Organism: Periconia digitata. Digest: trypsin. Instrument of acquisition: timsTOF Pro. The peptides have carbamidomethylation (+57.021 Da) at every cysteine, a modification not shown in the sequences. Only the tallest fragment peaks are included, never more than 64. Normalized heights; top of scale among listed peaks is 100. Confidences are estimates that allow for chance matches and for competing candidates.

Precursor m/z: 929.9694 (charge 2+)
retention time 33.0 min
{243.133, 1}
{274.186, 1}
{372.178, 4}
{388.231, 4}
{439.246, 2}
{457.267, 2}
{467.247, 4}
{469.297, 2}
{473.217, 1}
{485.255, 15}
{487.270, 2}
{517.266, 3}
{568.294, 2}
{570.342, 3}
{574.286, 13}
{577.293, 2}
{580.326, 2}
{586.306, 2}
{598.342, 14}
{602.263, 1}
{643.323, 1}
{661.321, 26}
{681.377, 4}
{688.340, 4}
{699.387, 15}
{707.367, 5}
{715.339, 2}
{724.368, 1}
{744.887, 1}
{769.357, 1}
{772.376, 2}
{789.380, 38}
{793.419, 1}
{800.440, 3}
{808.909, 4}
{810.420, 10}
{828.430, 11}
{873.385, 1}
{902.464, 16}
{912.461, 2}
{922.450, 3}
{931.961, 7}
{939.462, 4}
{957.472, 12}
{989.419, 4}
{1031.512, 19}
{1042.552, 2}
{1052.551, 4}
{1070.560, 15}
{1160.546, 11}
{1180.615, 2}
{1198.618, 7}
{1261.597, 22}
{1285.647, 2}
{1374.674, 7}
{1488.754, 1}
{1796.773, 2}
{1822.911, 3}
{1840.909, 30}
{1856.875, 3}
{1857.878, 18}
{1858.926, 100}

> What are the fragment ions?
274.19 = y2 +VR, 388.23 = y3 +N, 517.27 = y4 +E, 574.29 = y5 +G, 661.32 = y6 +S, 789.38 = y7 +Q, 902.46 = y8 +I, 1031.51 = y9 +E, 1160.55 = y10 +E, 1261.60 = y11 +T, 1374.67 = y12 +L, 808.91 = y14(2+) +EI, 243.13 = b2 +EI, 372.18 = b3 +E, 485.26 = b4 +I, 598.34 = b5 +L, 699.39 = b6 +T, 828.43 = b7 +E, 957.47 = b8 +E, 1070.56 = b9 +I, 1198.62 = b10 +Q, 1285.65 = b11 +S, 643.32 = y6-18, 467.25 = b4-18, 580.33 = b5-18, 681.38 = b6-18, 810.42 = b7-18, 939.46 = b8-18, 1052.55 = b9-18, 1180.62 = b10-18, 457.27 = a4, 800.44 = a7, 1858.93 = p, 469.30 = internal IEIL

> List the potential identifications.
EIEILTEEIQSGENVR (almost certain)

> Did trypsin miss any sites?
Zero missed sites.

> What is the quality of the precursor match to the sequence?
Compared with the calculated m/z (929.9733), the error amounts to -4.2 ppm.

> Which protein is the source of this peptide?
MoaB/Mog domain-containing protein (PDIGIT_LOCUS2038, A0A9W4U6E9), residues 390 to 405.

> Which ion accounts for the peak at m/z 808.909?
m/z 808.909 is y14(2+): the last 14 residues (EILTEEIQSGENVR), charge 2+.